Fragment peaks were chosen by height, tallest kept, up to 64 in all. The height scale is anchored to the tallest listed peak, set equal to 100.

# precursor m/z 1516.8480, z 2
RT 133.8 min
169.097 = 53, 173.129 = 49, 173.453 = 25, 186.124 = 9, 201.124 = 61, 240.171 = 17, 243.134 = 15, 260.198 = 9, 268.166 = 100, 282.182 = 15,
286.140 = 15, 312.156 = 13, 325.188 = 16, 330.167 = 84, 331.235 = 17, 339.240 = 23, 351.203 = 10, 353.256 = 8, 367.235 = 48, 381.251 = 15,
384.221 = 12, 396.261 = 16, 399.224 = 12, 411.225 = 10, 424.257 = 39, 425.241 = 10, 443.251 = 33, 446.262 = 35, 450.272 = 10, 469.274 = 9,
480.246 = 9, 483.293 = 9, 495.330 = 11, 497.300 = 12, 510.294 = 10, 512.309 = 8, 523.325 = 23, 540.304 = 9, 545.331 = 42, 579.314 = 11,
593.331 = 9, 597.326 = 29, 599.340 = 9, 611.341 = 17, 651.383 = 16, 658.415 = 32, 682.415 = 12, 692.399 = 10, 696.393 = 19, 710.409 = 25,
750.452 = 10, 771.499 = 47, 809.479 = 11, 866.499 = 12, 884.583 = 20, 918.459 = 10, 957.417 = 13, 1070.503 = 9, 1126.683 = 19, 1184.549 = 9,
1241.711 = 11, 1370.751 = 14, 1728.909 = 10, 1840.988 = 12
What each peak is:
- PAV internal, 268.17
- b_3, 330.17
- b_2, 201.12
- PA internal, 169.10
- a_2, 173.13
- PAVV internal, 367.24
- y_7, 771.50
- y_5, 545.33
- PAVVG internal, 424.26
- y_4, 446.26
- b_4, 443.25
- y_6, 658.42
- b_7, 710.41
- PAVVGV internal, 523.33
- y_8, 884.58
- y_10, 1126.68
- b_6, 611.34
- y_3, 331.24
- VDA internal, 286.14
- LPAV internal, 381.25
- LE internal, 243.13
- LPA internal, 282.18
- y_12, 1370.75
- b_3-H2O, 312.16
- a_7, 682.42
- AVLD internal, 399.22
- y_16, 1840.99
- b_9, 866.50
- y_11, 1241.71
- b_8, 809.48
- b_7-H2O, 692.40
- b_4-H2O, 425.24
- ELPA internal, 411.23
- y_2, 260.20
- b_6-H2O, 593.33
- b_5, 540.30
- a_5, 512.31
Matches:
1) SLELPAVVGVGAVLDELEDNQILIVDALK	70%
2) SLELPAVVGVGAVLDELEDNQILIVDAIK	25%
Mass alone cannot separate the I and L versions.

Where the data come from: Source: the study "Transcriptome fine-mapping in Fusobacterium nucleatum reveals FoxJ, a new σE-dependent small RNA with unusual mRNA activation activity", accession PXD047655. Species sampled: Fusobacterium nucleatum subsp. nucleatum ATCC 23726. Sample conditions: strain: ATCC 23726; material: cells; genome: NZ_CP028109.1. Proteolytic enzyme: trypsin. Precursors were fragmented using HCD; instrument: Orbitrap Fusion.